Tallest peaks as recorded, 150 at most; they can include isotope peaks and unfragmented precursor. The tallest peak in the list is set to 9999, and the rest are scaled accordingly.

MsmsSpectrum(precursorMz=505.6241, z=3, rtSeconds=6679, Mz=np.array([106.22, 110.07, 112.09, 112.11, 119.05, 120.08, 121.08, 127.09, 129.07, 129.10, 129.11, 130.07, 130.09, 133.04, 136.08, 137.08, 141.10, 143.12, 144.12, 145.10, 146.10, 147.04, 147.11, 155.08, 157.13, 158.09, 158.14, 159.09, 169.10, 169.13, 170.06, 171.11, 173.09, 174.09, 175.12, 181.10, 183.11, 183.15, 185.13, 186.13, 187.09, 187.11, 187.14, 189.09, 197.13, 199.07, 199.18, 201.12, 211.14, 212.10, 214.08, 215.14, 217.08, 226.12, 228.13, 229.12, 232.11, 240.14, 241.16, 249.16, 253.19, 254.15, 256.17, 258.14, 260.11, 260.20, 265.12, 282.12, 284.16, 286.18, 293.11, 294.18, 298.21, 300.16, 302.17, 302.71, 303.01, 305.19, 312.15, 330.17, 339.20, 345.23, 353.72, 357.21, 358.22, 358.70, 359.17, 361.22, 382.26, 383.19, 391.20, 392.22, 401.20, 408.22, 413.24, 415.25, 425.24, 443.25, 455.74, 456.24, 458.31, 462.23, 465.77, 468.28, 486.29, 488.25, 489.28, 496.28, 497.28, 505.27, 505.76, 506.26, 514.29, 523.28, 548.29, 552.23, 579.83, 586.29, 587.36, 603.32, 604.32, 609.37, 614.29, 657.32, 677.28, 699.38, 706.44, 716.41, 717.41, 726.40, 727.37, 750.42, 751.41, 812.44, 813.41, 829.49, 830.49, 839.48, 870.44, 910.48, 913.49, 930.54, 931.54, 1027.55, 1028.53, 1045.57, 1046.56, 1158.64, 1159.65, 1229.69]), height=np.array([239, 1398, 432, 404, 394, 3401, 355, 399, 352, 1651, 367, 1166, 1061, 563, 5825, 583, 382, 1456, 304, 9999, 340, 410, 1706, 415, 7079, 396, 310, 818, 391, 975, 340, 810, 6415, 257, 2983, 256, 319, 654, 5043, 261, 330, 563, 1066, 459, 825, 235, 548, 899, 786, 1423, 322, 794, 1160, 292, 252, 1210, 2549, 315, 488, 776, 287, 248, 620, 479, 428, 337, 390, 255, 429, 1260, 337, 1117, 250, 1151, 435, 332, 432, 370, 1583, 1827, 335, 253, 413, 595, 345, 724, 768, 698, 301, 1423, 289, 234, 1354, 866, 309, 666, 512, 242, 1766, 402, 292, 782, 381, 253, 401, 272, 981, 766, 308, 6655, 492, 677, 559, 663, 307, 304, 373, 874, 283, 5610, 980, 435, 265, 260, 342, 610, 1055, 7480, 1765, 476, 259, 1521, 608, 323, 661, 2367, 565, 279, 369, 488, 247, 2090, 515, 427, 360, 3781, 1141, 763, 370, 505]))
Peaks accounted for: 145.10 a2, 716.41 y5, 157.13 internal AI-CO, 173.09 b2, 603.32 y4, 185.13 internal AI, 1045.57 y8, 175.12 y1, 829.49 y6, 930.54 y7, 330.17 internal IDT, 717.41 y5+i, 312.15 internal IDT-H2O, 401.20 internal AIDT, 286.18 b3, 229.12 internal ID, 217.08 internal DT, 300.16 internal AID, 1046.56 y8+i, 187.14 internal TI-CO, 489.28 y3, 201.12 internal ID-CO, 586.29 y4-NH3, 197.13 internal TI-H2O, 215.14 internal TI, 1158.64 y9, 358.70 y5²⁺, 361.22 y2, 415.25 y6²⁺, 523.28 y8²⁺, 256.17 internal AIA, 699.38 y5-NH3, 357.21 b4, 830.49 y6+i, 514.29 y8-H2O²⁺, 931.54 y7+i, 1229.69 y10, 189.09 internal DT-CO, 302.17 y4²⁺, 112.09 immonium R-NH3, 1027.55 y8-H2O, 155.08 b2-H2O, 158.09 y1-NH3, 465.77 y7²⁺, 579.83 y9²⁺, 1159.65 y9+i, 129.11 immonium R, 1028.53 y8-NH3, 146.10 a2+i, 339.20 b4-H2O, 158.14 internal AI-CO+i, 186.13 internal AI+i, 174.09 b2+i, 228.13 internal IN, 298.21 internal IAI, 443.25 internal IDTI, 199.07 internal DT-H2O
Peptide matches:
1. TAIAIDTIINQK(cm)R (75%)
Measured neutral mass: 1513.850 Da

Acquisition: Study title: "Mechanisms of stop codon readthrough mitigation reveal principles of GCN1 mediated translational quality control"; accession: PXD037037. The study covers Caenorhabditis elegans and Homo sapiens. Protein digestion was performed with trypsin. Setup: Q Exactive HF, HCD.